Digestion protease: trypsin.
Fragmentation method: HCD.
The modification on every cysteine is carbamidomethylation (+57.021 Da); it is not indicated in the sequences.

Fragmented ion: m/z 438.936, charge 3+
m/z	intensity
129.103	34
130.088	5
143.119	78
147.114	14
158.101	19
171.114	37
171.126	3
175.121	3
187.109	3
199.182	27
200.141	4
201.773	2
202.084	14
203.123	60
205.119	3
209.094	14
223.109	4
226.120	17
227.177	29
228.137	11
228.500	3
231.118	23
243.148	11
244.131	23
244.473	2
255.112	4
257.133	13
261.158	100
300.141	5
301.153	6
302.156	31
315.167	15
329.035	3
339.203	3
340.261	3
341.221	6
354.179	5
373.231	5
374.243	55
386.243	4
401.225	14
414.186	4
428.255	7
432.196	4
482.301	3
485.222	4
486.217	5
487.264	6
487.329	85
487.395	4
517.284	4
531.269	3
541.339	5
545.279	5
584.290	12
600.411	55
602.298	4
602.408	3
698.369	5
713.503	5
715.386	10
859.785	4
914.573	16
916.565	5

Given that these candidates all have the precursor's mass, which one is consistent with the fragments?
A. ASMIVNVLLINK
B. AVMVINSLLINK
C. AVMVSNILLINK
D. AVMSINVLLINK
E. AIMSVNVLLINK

C - AVMVSNILLINK. Matched fragment ions of the b and y series: 6 for A, 10 for B, 12 for C, 8 for D and 6 for E.

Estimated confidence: 99%
Ion assignments: 129.103 y1-H2O | 130.088 y1-NH3 | 143.119 a2 | 147.114 y1 | 171.114 b2 | 187.109 internal VS | 199.182 internal IL-CO | 200.141 internal NI-CO | 202.084 internal SN | 203.123 internal VM-CO | 227.177 internal IL | 228.137 internal NI | 231.118 internal VM | 243.148 y2-H2O | 244.131 y2-NH3 | 261.158 y2 | 301.153 internal VSN | 302.156 b3 | 315.167 internal SNI | 340.261 internal ILL | 341.221 internal NIL | 373.231 a4 | 374.243 y3 | 401.225 b4 | 428.255 internal SNIL | 432.196 internal MVSN | 487.329 y4 | 584.290 b6-H2O | 600.411 y5 | 602.298 b6 | 713.503 y6 | 715.386 b7 | 914.573 y8